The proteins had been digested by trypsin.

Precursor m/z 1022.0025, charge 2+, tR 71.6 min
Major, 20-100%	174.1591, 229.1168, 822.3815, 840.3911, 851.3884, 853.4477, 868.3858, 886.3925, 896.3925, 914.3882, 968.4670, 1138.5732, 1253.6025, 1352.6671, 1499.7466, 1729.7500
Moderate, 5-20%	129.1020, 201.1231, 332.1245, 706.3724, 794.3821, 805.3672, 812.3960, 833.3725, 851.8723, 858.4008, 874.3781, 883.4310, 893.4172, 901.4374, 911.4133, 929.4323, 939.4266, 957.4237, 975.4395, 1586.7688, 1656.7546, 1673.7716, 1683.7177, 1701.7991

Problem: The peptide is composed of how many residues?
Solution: Number of residues: 18.

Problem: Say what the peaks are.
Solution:
706.3724: y6
853.4477: y7
968.4670: y8
1138.5732: y10
1253.6025: y11
1352.6671: y12
1499.7466: y13
1586.7688: y14
1701.7991: y15
229.1168: b2
201.1231: a2

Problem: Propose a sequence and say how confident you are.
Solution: VEIDSFVDGIDFSETLTR, probability 99%

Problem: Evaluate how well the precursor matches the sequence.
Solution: From the calculated m/z, 1021.9995, an error of +3.0 ppm follows.